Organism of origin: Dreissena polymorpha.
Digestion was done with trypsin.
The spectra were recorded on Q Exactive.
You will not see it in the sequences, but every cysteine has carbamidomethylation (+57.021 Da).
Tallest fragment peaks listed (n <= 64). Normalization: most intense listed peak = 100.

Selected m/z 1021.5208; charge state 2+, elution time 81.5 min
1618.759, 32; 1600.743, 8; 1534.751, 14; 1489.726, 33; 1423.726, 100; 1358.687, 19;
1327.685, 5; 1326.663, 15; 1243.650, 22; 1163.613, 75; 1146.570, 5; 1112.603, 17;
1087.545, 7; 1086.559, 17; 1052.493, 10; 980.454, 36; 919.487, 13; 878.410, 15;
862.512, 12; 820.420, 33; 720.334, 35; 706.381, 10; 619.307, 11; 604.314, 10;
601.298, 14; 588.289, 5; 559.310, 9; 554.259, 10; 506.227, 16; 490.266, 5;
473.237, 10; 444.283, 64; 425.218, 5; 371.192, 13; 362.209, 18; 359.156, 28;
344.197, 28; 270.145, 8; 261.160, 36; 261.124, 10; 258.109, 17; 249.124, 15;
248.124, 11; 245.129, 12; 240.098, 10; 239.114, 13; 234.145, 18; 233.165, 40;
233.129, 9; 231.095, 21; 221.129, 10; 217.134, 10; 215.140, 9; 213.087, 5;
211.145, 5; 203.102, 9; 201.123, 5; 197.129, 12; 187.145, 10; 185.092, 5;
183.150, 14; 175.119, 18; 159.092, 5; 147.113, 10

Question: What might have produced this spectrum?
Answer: IFTEQPYPFVNFDPISK
Estimated confidence: firm

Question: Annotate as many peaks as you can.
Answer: [(147.11, "y_1"), (183.15, "int(PI-28)"), (185.09, "int(DP-28)"), (201.12, "int(IS)"), (211.15, "int(PI)"), (213.09, "int(DP)"), (217.13, "int(PF-28)"), (221.13, "int(FT-28)"), (233.13, "int(PY-28)"), (233.17, "a_2"), (234.15, "y_2"), (240.10, "int(EQ-18)"), (245.13, "int(PF)"), (249.12, "int(FT)"), (258.11, "int(EQ)"), (261.12, "int(PY)"), (261.16, "b_2"), (344.20, "b_3-18"), (359.16, "int(TEQ)"), (362.21, "b_3"), (444.28, "y_4"), (473.24, "b_4-18"), (506.23, "int(FTEQ)"), (559.31, "y_5"), (601.30, "b_5-18"), (604.31, "int(PYPFV)"), (619.31, "b_5"), (706.38, "y_6"), (720.33, "int(PFVNFD)"), (820.42, "y_7"), (919.49, "y_8"), (1146.57, "y_10-17"), (1163.61, "y_10"), (1326.66, "y_11"), (1423.73, "y_12"), (1534.75, "y_13-17")]

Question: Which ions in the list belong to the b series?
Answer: b2, b3 and b5.

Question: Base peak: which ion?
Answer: It is y_12 at m/z 1423.726: the last 12 residues (PYPFVNFDPISK), charge 1+.

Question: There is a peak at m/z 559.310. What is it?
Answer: m/z 559.310 is y_5: the last 5 residues (DPISK), charge 1+.